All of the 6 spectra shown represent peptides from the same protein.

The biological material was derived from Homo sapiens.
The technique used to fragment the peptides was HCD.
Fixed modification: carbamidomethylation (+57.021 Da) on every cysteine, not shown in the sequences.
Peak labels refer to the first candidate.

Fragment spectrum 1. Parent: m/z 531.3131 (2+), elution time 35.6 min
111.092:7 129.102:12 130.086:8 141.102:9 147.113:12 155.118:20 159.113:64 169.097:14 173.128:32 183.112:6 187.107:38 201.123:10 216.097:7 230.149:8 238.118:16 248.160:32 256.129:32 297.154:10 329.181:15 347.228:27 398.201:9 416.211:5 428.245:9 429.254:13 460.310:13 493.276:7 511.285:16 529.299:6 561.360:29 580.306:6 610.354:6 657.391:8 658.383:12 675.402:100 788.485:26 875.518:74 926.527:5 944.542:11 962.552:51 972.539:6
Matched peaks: 147.113 = y1+ +K, 248.160 = y2+ +T, 347.228 = y3+ +V, 460.310 = y4+ +L, 561.360 = y5+ +T, 675.402 = y6+ +N, 788.485 = y7+ +I, 875.518 = y8+ +S, 962.552 = y9+ +S, 187.107 = b2+ +VS, 129.102 = y1-H2O+, 130.086 = y1-NH3+, 230.149 = y2-H2O+, 657.391 = y6-H2O+, 429.254 = y8-H2O++, 944.542 = y9-H2O+, 169.097 = b2-H2O+, 256.129 = b3-H2O+, 159.113 = a2+, 173.128 = internal SI-CO, 183.112 = internal SI-H2O, 201.123 = internal SI, 216.097 = internal NT, 329.181 = internal INT, 416.211 = internal SINT
ID: VSSINTLVTK (confidence 99%)

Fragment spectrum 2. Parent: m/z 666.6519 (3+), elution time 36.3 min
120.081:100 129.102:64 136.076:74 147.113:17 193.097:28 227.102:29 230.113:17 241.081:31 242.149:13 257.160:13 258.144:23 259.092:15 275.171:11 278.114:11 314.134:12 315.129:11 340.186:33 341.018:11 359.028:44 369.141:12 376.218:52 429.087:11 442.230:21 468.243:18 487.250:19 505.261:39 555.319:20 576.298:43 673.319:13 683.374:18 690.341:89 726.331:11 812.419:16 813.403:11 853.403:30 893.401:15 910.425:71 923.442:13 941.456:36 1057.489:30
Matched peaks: 147.113 = y1+ +K, 275.171 = y2+ +Q, 376.218 = y3+ +T, 505.261 = y4+ +E, 576.298 = y5+ +A, 690.341 = y6+ +N, 853.403 = y7+ +Y, 910.425 = y8+ +G, 1057.489 = y9+ +F, 442.230 = b4+, 683.374 = b6+ +LQ, 812.419 = b7+ +E, 941.456 = b8+ +E, 129.102 = y1-H2O+, 257.160 = y2-H2O+, 258.144 = y2-NH3+, 487.250 = y4-H2O+, 673.319 = y6-NH3+, 893.401 = y8-NH3+, 923.442 = b8-H2O+, 227.102 = internal PE, 230.113 = internal TQ, 241.081 = internal EE-H2O, 242.149 = internal LQ, 259.092 = internal EE, 278.114 = internal YN, 314.134 = internal SPE, 315.129 = internal NAE, 340.186 = internal PEL, 468.243 = internal PELQ, 726.331 = internal PELQEE, 120.081 = immonium F, 136.076 = immonium Y
ID: KSPELQEEFGYNAETQK (confidence 99%)

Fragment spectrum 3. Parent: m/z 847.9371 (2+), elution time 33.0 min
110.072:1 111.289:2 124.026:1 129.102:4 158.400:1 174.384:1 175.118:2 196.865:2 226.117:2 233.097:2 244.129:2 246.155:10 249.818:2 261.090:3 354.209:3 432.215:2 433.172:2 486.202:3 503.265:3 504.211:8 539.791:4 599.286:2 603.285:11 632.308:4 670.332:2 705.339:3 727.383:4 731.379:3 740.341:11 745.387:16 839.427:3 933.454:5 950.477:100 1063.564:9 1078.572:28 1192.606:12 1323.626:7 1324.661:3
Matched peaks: 175.118 = y1+ +R, 246.155 = y2+ +A, 432.215 = y4+ +GE, 603.285 = y6+ +GN, 740.341 = y7+ +H, 950.477 = y9+ +PI, 1063.564 = y10+ +I, 1192.606 = y11+ +E, 1323.626 = y12+ +M, 503.265 = b5+, 632.308 = b6+ +E, 745.387 = b7+ +I, 933.454 = y9-NH3+, 354.209 = b4-H2O+, 727.383 = b7-H2O+, 839.427 = prec-NH3++, 226.117 = internal AAT-H2O, 244.129 = internal AAT, 261.090 = internal ME, 433.172 = internal ATME, 110.072 = immonium H
ID: KAATMEIPIHGNGEAR (confidence 99%)

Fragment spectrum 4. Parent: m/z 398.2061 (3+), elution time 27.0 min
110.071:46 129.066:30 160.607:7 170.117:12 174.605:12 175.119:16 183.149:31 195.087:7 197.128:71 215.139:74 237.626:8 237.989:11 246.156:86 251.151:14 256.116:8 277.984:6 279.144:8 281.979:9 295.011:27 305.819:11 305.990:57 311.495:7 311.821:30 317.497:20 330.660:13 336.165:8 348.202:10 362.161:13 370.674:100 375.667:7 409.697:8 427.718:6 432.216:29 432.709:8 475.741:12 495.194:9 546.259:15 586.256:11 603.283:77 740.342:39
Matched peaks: 175.119 = y1+ +R, 246.156 = y2+ +A, 432.216 = y4+ +GE, 546.259 = y5+ +N, 603.283 = y6+ +G, 740.342 = y7+ +H, 370.674 = y7++, 475.741 = y9++ +PI, 317.497 = y9+++, 586.256 = y6-NH3+, 362.161 = y7-NH3++, 215.139 = a2+, 195.087 = internal HG, 251.151 = internal IH, 348.202 = internal PIH, 110.071 = immonium H
ID: EIPIHGNGEAR (confidence 99%)

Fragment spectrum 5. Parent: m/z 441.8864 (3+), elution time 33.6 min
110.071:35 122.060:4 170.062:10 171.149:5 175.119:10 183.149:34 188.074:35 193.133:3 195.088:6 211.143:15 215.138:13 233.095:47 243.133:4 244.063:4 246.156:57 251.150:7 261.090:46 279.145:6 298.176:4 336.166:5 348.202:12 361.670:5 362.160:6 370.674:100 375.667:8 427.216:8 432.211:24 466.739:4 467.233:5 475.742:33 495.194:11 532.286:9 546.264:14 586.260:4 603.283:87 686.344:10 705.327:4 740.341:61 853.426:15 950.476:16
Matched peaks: 175.119 = y1+ +R, 246.156 = y2+ +A, 546.264 = y5+ +NGE, 603.283 = y6+ +G, 740.341 = y7+ +H, 370.674 = y7++, 853.426 = y8+ +I, 427.216 = y8++, 950.476 = y9+ +P, 475.742 = y9++, 532.286 = y10++ +I, 261.090 = b2+ +ME, 586.260 = y6-NH3+, 361.670 = y7-H2O++, 362.160 = y7-NH3++, 466.739 = y9-H2O++, 467.233 = y9-NH3++, 233.095 = a2+, 183.149 = internal IP-CO, 195.088 = internal HG, 211.143 = internal IP, 215.138 = internal EI-CO, 243.133 = internal EI, 251.150 = internal IH, 348.202 = internal PIH, 110.071 = immonium H
ID: MEIPIHGNGEAR (confidence 99%)

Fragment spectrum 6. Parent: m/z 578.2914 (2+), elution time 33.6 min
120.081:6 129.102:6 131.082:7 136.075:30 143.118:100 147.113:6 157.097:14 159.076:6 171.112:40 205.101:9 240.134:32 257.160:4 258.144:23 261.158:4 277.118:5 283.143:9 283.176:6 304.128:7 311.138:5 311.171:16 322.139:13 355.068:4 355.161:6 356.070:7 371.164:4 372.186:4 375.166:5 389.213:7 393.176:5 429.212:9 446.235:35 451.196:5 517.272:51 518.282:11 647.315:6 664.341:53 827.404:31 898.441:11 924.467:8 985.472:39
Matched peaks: 147.113 = y1+ +K, 389.213 = y3+ +NQ, 446.235 = y4+ +G, 517.272 = y5+ +A, 664.341 = y6+ +F, 827.404 = y7+ +Y, 898.441 = y8+ +A, 985.472 = y9+ +S, 171.112 = b2+ +AV, 258.144 = b3+ +S, 129.102 = y1-H2O+, 257.160 = y2-H2O+, 372.186 = y3-NH3+, 429.212 = y4-NH3+, 647.315 = y6-NH3+, 240.134 = b3-H2O+, 311.171 = b4-H2O+, 143.118 = a2+, 131.082 = internal SA-CO, 159.076 = internal SA, 283.143 = internal YF-CO, 304.128 = internal SAY-H2O, 311.138 = internal YF, 322.139 = internal SAY, 371.164 = internal AGNQ, 120.081 = immonium F, 136.075 = immonium Y
ID: AVSAYFAGNQK (confidence 99%)

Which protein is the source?
Arfaptin-2 (ARFIP2, P53365).

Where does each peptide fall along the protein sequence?
KAATMEIPIHGNGEAR (8-23), MEIPIHGNGEAR (12-23), EIPIHGNGEAR (13-23), KSPELQEEFGYNAETQK (174-190), VSSINTLVTK (207-216), AVSAYFAGNQK (304-314).

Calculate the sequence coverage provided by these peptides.
16% of the sequence (54 out of 341 residues).